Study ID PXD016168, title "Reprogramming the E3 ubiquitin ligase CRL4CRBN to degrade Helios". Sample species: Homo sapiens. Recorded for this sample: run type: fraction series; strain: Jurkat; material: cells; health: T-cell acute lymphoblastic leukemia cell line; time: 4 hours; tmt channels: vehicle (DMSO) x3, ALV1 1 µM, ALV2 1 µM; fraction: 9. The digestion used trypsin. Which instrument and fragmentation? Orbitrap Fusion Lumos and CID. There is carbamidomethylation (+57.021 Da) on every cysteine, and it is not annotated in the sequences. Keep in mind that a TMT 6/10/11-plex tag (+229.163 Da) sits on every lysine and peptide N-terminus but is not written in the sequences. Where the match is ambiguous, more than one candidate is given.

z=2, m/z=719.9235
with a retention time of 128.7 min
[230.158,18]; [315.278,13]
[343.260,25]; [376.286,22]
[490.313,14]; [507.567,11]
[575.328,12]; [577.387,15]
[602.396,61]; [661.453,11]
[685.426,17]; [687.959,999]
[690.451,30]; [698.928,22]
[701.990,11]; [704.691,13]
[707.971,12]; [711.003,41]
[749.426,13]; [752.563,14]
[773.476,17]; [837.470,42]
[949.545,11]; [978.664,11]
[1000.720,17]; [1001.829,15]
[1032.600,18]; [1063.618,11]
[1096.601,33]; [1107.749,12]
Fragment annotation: 376.286: y1 | 602.396: y3 | 749.426: y4 | 949.545: y6 | 1096.601: y7 | 343.260: b1 | 490.313: b2 | 577.387: b3 | 690.451: b4 | 837.470: b5 | 1063.618: b7 | 685.426: y4-CH4SO | 1032.600: y7-CH4SO
Sequence: IFSLM[+15.9949]PEK
How sure: 0.90
Mods: oxidation on M5
Bond coverage: 6 of 7
Taxon: Homo sapiens
Precursor neutral mass: 1437.832 Da
Order taken from the database: P6-E7